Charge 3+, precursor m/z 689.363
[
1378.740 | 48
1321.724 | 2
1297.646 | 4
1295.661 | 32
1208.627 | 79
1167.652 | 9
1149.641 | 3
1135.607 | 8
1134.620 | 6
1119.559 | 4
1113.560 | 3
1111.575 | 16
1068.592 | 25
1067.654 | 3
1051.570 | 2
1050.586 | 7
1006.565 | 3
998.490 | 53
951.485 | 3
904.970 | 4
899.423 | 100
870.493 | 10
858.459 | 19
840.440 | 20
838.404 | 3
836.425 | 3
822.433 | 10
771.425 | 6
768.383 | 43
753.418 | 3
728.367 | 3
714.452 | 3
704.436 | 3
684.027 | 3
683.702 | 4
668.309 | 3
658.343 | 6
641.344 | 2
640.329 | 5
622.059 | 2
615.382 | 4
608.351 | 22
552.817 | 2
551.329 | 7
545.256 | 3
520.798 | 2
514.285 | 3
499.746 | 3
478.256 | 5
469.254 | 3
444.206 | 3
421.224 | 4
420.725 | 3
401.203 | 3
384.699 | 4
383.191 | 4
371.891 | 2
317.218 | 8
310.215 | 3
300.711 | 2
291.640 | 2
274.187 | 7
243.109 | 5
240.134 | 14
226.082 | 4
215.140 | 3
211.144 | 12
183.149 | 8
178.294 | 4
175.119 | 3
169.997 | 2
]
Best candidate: EKGETLLSPLVMC[+57.0215]GPHGLK
Chance of being right: 99%
PTMs: carbamidomethylation on C13; Molecular formula: C90H152N24O27S2; Calculated mass: 2065.0700 Da; Matched intensity: 75%; Cleavages seen: 13 of 18; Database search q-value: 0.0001; From protein: Tight junction protein 1 (Tjp1, P39447); Protein positions: 1685-1703; Organism: Mus musculus; Precursor neutral mass: 2065.067 Da
Peak identities:
317.218  y3
551.329  y5
608.351  y6
768.383  y7
899.423  y8
998.490  y9
499.746  y9(2+)
1111.575  y10
1208.627  y11
1295.661  y12
904.970  y17(2+)
444.206  b4
545.256  b5
658.343  b6
771.425  b7
858.459  b8
478.256  b9(2+)
1068.592  b10
1167.652  b11
240.134  b2-18
640.329  b6-18
753.418  b7-18
840.440  b8-18
420.725  b8-18(2+)
469.254  b9-18(2+)
1050.586  b10-18
1051.570  b10-17
1149.641  b11-18
641.344  b12-17(2+)
951.485  b18-18(2+)
183.149  internal PL-28
211.144  internal PL
215.140  internal TL
310.215  internal PLV
401.203  internal GETL

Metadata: The biological material was derived from Mus musculus. Anti-Flag immunoprecipitation from transfected GC-1 cell lysates, SDS-PAGE, in-gel reduction, alkylation and tryptic digestion, C18 StageTip cleanup; nanoLC (Easy-nLC 1200) on Orbitrap Fusion Lumos, data-dependent HCD, label-free quantification. Sample details: strain: GC-1 spermatogonial cell line; material: cell lysate; extract: anti-Flag immunoprecipitation, in-gel digest. Protease: trypsin. Measured on Orbitrap Fusion Lumos. These are deconvoluted peaks, so an ion of higher charge, the precursor included, can appear at its 1+ m/z.